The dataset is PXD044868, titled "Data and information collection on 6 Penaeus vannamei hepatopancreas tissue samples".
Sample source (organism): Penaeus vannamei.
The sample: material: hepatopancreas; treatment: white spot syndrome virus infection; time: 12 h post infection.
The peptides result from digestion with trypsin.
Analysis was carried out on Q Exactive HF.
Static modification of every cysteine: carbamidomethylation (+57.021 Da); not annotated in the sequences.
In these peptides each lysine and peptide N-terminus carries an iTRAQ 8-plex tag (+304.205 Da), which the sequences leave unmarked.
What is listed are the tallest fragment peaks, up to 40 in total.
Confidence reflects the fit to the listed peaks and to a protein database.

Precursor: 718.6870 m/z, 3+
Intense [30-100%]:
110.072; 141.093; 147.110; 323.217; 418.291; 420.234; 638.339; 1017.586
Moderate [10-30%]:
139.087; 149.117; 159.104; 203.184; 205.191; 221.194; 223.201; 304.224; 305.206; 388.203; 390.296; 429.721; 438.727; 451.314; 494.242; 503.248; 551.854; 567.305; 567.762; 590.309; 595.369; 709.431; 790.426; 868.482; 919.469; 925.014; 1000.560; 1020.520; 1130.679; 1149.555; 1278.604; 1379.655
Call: DFAHTEETESIMQVGR (almost certain, 99%)
Modifications: only the fixed ones
Precursor error: +1.2 ppm
Explained intensity: 42%
Bond coverage: 10 of 15
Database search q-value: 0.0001
Protein: Sulfatase N-terminal domain-containing protein (C7M84_000179, A0A423TX87)
Species: Penaeus vannamei
Precursor neutral mass: 2153.039 Da
Peptide ends: one end was not made by the enzyme
Order taken from the database: S10-I11, M12-R16
Peak annotations:
  110.072 imm H
  638.339 b3
  420.234 b1
  388.203 b4++
  790.426 y7
  438.727 b5++
  567.305 b2
  1020.520 y9
  590.309 y5
  1149.555 y10
  919.469 y8
  429.721 b5-H2O++
  1379.655 y12
  494.242 b6-H2O++
  1278.604 y11
  567.762 b7++
  503.248 b6++